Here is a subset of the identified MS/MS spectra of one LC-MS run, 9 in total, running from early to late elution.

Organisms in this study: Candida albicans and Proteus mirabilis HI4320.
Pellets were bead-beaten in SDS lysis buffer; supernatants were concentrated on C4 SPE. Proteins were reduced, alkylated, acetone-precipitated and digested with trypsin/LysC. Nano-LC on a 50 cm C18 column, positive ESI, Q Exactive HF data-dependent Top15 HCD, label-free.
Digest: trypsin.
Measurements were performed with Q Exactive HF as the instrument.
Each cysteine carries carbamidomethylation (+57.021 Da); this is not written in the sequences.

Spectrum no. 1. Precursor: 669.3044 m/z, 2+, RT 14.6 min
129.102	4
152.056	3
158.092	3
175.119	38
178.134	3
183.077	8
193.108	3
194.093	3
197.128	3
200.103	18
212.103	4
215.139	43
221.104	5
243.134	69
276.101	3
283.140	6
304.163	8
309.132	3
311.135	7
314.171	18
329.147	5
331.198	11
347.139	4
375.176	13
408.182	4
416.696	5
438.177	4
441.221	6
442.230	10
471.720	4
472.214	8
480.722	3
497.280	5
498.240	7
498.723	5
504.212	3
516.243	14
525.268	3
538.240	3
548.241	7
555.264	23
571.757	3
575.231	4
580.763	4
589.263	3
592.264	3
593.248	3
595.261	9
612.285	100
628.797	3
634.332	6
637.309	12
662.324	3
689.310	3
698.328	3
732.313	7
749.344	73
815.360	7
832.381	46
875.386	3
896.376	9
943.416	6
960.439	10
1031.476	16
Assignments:
m/z 158.092: y1-NH3
m/z 175.119: y1
m/z 200.103: internal AQ
m/z 215.139: a2
m/z 243.134: b2
m/z 276.101: internal QM(ox)
m/z 304.163: y2
m/z 309.132: internal HGGG
m/z 311.135: internal EAQ-H2O
m/z 314.171: b3
m/z 329.147: internal EAQ
m/z 347.139: internal AQM(ox)
m/z 375.176: y7++
m/z 441.221: y3
m/z 442.230: b4
m/z 498.240: y4
m/z 504.212: y9-NH3++
m/z 516.243: y10-CH4SO++
m/z 525.268: b5-CH4SO
m/z 538.240: y5-NH3
m/z 548.241: y10++
m/z 555.264: y5
m/z 589.263: b5
m/z 595.261: y6-NH3
m/z 612.285: y6
m/z 637.309: p-CH4SO++
m/z 662.324: b6-CH4SO
m/z 732.313: y7-NH3
m/z 749.344: y7
m/z 832.381: y8-CH4SO
m/z 896.376: y8
m/z 960.439: y9-CH4SO
m/z 1031.476: y10-CH4SO
Rank 1: LEAQM(ox)HGGGHER, very strong

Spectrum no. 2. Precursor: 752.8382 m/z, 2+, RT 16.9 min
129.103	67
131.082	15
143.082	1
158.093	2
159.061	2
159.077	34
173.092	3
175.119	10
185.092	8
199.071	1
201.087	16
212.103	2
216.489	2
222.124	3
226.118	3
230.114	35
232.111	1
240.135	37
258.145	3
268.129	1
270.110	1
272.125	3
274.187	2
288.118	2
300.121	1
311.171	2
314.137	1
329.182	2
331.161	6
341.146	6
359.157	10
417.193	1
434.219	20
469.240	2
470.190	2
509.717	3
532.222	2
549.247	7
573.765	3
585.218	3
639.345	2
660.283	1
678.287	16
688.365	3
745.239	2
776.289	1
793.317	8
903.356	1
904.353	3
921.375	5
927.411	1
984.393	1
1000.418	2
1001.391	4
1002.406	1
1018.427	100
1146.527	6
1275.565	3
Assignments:
m/z 131.082: a2
m/z 143.082: internal AA
m/z 158.093: y1-NH3
m/z 159.077: b2
m/z 173.092: internal AE-CO
m/z 175.119: y1
m/z 201.087: internal AE
m/z 212.103: b3-H2O
m/z 226.118: internal PQ
m/z 230.114: b3
m/z 240.135: internal EK-H2O
m/z 258.145: internal EK
m/z 272.125: internal AAE
m/z 274.187: y2
m/z 311.171: internal AEK-H2O
m/z 329.182: internal AEK
m/z 331.161: a4
m/z 341.146: b4-H2O
m/z 359.157: b4
m/z 417.193: y3-NH3
m/z 434.219: y3
m/z 469.240: b5-H2O
m/z 470.190: internal PQDE
m/z 509.717: y8++
m/z 532.222: y4-NH3
m/z 549.247: y4
m/z 573.765: y9++
m/z 585.218: internal PQDED
m/z 660.283: y5-H2O
m/z 678.287: y5
m/z 776.289: y6-NH3
m/z 793.317: y6
m/z 903.356: y7-H2O
m/z 904.353: y7-NH3
m/z 921.375: y7
m/z 1000.418: y8-H2O
m/z 1018.427: y8
m/z 1146.527: y9
m/z 1275.565: y10
Rank 1: SAAEKPQDEDCVR, very strong

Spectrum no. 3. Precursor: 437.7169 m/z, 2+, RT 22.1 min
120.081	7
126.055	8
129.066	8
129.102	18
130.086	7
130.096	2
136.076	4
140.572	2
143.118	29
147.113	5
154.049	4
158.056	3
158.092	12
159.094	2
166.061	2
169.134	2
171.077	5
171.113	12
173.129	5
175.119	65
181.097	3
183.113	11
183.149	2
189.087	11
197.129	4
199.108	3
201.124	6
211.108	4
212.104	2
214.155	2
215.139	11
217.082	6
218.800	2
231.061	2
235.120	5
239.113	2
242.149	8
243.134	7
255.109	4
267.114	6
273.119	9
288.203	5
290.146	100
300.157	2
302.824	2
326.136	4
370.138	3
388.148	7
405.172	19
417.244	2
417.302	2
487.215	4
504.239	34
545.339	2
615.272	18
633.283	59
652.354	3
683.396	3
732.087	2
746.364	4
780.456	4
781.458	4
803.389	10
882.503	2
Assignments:
m/z 129.066: b2
m/z 143.118: internal GI-CO
m/z 158.092: y1-NH3
m/z 159.094: y1-NH3 M+1
m/z 171.113: internal GI
m/z 175.119: y1
m/z 214.155: a3
m/z 215.139: internal IE-CO
m/z 231.061: internal DD
m/z 242.149: b3
m/z 243.134: internal IE
m/z 273.119: y2-NH3
m/z 290.146: y2
m/z 300.157: internal GIE
m/z 388.148: y3-NH3
m/z 405.172: y3
m/z 487.215: y4-NH3
m/z 504.239: y4
m/z 615.272: y5-H2O
m/z 633.283: y5
m/z 746.364: y6
m/z 803.389: y7
Rank 1: AGIEVDDR, very strong

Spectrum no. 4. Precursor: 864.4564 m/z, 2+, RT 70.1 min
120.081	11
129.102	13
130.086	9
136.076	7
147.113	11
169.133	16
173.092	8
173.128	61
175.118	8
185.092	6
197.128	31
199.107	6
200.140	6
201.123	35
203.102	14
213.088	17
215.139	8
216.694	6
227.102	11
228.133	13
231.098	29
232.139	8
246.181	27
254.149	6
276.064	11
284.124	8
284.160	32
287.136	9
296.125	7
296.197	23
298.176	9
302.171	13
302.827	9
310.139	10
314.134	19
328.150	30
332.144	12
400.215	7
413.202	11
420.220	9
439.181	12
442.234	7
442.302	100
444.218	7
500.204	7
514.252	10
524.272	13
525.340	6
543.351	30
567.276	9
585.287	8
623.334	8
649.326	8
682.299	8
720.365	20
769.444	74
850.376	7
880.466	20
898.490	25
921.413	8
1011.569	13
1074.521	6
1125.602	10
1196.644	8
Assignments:
m/z 129.102: y1-H2O
m/z 130.086: y1-NH3
m/z 147.113: y1
m/z 169.133: internal PV-CO
m/z 173.092: internal TA
m/z 173.128: a2
m/z 197.128: internal PV
m/z 199.107: internal TP
m/z 200.140: internal NI-CO
m/z 201.123: b2
m/z 203.102: internal TE-CO
m/z 213.088: internal TE-H2O
m/z 215.139: internal LT
m/z 227.102: internal EP
m/z 228.133: internal NI
m/z 231.098: internal TE
m/z 246.181: y2
m/z 284.160: b3-H2O
m/z 287.136: internal TAN
m/z 296.197: internal PVV
m/z 298.176: internal TPV
m/z 302.171: b3
m/z 310.139: internal PET-H2O
m/z 314.134: internal TET-H2O
m/z 328.150: internal PET
m/z 332.144: internal TET
m/z 413.202: b4-H2O
m/z 442.302: y4
m/z 514.252: b5-H2O
m/z 524.272: internal PETPV
m/z 525.340: y5-H2O
m/z 543.351: y5
m/z 585.287: b6-H2O
m/z 769.444: y7
m/z 880.466: y8-H2O
m/z 898.490: y8
m/z 1011.569: y9
m/z 1125.602: y10
m/z 1196.644: y11
Rank 1: SLTETANIEPETPVVK, very strong

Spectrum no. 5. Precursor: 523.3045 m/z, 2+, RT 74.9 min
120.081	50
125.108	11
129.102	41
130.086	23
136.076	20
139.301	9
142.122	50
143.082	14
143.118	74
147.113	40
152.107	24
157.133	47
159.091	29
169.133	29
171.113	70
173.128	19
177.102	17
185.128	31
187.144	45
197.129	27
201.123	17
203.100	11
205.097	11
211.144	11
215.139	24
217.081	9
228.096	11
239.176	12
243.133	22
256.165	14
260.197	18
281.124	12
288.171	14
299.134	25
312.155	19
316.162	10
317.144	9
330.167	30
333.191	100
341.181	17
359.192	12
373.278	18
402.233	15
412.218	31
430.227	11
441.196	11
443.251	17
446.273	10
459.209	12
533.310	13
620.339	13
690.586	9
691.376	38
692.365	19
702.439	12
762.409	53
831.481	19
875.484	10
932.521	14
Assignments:
m/z 129.102: y1-H2O
m/z 130.086: y1-NH3
m/z 143.118: a2
m/z 147.113: y1
m/z 159.091: imm. W
m/z 171.113: b2
m/z 256.165: internal AIA
m/z 316.162: y2-NH3
m/z 317.144: internal AASS
m/z 333.191: y2
m/z 359.192: internal ASSI
m/z 446.273: y3
m/z 533.310: y4
m/z 620.339: y5
m/z 691.376: y6
m/z 762.409: y7
Rank 1: VAIAASSIWK, very strong

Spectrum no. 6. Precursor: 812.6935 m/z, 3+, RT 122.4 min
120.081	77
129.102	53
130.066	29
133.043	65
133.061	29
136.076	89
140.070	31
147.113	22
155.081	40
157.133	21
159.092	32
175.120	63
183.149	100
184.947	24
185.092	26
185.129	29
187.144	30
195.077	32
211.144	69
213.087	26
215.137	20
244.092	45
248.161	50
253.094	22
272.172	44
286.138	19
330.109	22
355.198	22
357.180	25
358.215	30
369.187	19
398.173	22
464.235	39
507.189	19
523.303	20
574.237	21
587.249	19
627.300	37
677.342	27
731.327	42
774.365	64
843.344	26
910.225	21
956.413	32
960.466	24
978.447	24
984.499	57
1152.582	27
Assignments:
m/z 120.081: imm. F
m/z 129.102: y1-H2O
m/z 133.043: imm. C(cam)
m/z 136.076: imm. Y
m/z 147.113: y1
m/z 213.087: b2-H2O
m/z 248.161: y2
m/z 358.215: internal PLF
m/z 398.173: internal FYS
m/z 464.235: y4
m/z 627.300: y5
m/z 774.365: y6
m/z 843.344: b7-H2O
m/z 956.413: b8-H2O
m/z 984.499: y8
Rank 1: ETGIYHCLCCSAPLFYSETK, strong

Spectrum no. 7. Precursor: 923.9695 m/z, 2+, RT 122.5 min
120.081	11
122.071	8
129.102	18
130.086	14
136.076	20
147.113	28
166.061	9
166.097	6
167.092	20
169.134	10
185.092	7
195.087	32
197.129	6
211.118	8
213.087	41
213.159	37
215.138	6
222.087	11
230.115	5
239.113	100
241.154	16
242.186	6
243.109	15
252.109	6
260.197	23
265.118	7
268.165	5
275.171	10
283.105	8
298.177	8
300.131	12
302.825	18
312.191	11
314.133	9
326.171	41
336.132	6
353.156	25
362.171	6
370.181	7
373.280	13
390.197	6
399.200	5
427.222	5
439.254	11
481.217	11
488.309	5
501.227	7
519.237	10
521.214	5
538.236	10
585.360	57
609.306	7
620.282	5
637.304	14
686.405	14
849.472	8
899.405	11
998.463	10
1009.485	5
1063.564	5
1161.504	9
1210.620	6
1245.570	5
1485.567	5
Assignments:
m/z 120.081: imm. F
m/z 129.102: y1-H2O
m/z 130.086: y1-NH3
m/z 136.076: imm. Y
m/z 147.113: y1
m/z 185.092: internal PD-CO
m/z 211.118: a2
m/z 213.087: internal PD
m/z 239.113: b2
m/z 242.186: y2-H2O
m/z 243.109: internal NQ
m/z 252.109: internal HN
m/z 260.197: y2
m/z 265.118: internal YT
m/z 300.131: internal NQG
m/z 314.133: internal TPD
m/z 326.171: internal PDI
m/z 336.132: b3-NH3
m/z 353.156: b3
m/z 362.171: internal VFD
m/z 373.280: y3
m/z 399.200: internal NQGV
m/z 427.222: internal TPDI
m/z 439.254: internal PDIL
m/z 481.217: b4
m/z 488.309: y4
m/z 521.214: b5-NH3
m/z 538.236: b5
m/z 585.360: y5
m/z 609.306: a6
m/z 620.282: b6-NH3
m/z 637.304: b6
m/z 686.405: y6
m/z 849.472: y7
m/z 899.405: b8
m/z 998.463: b9
m/z 1063.564: y9
m/z 1210.620: y10
Rank 1: THNQGVFDVYTPDILK, very strong

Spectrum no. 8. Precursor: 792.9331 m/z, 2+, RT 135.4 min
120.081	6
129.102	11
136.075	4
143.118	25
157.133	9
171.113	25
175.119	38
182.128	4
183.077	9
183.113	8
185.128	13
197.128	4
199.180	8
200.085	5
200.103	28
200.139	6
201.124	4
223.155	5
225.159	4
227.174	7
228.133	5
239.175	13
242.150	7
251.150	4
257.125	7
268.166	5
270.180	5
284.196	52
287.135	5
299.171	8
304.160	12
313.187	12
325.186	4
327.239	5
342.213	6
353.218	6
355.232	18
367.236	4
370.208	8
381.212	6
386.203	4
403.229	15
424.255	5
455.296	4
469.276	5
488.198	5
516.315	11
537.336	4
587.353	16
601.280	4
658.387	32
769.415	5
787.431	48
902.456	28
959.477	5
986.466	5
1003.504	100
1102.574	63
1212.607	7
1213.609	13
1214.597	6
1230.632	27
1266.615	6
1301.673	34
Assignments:
m/z 143.118: a2
m/z 157.133: internal IA-CO
m/z 171.113: b2
m/z 175.119: y1
m/z 183.113: internal VT-H2O
m/z 185.128: internal IA
m/z 199.180: internal LI-CO
m/z 200.103: internal AQ
m/z 200.139: internal QV-CO
m/z 201.124: internal VT
m/z 227.174: internal LI
m/z 228.133: internal QV
m/z 284.196: b3
m/z 287.135: y2-NH3
m/z 299.171: internal AQV
m/z 304.160: y2
m/z 313.187: internal IAQ
m/z 327.239: a4
m/z 355.232: b4
m/z 386.203: y3-NH3
m/z 403.229: y3
m/z 516.315: y4
m/z 587.353: y5
m/z 658.387: y6
m/z 769.415: y7-H2O
m/z 787.431: y7
m/z 902.456: y8
m/z 1003.504: y9
m/z 1102.574: y10
m/z 1213.609: y11-NH3
m/z 1230.632: y11
m/z 1301.673: y12
Rank 1: GLIAQVTDEAALVER, very strong

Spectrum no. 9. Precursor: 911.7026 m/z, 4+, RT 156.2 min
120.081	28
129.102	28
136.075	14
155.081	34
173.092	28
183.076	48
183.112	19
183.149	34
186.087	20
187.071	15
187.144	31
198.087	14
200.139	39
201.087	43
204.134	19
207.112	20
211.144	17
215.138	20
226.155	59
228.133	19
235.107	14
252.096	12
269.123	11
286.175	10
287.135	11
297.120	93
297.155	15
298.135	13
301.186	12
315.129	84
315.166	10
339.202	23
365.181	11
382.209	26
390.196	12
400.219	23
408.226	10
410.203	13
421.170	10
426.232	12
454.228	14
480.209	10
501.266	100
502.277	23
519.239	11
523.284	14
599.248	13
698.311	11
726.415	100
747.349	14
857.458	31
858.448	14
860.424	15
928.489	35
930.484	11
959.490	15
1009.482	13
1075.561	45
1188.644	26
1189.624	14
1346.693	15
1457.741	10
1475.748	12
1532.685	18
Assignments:
m/z 120.081: imm. F
m/z 129.102: y1-H2O
m/z 173.092: a2
m/z 183.076: b2-H2O
m/z 183.149: internal PI-CO
m/z 186.087: internal AN
m/z 187.071: internal GE
m/z 200.139: internal NI-CO
m/z 201.087: b2
m/z 204.134: y2
m/z 207.112: internal SF-CO
m/z 211.144: internal PI
m/z 226.155: internal PK
m/z 228.133: internal NI
m/z 235.107: internal SF
m/z 286.175: internal SVV
m/z 287.135: a3
m/z 297.120: b3-H2O
m/z 315.129: b3
m/z 315.166: y3-H2O
m/z 339.202: internal PIQ
m/z 400.219: internal IQSA
m/z 410.203: b4-H2O
m/z 421.170: internal SFGE
m/z 426.232: internal PIQS
m/z 454.228: internal DPIQ
m/z 501.266: y5
m/z 523.284: internal PKPAE
m/z 726.415: y7
m/z 857.458: y8
m/z 928.489: y9
m/z 1075.561: y10
m/z 1188.644: y11
m/z 1457.741: y14-NH3
Rank 1: EANISFGEVESVVHSSATDPIQSAIFAMPKPAEGK, strong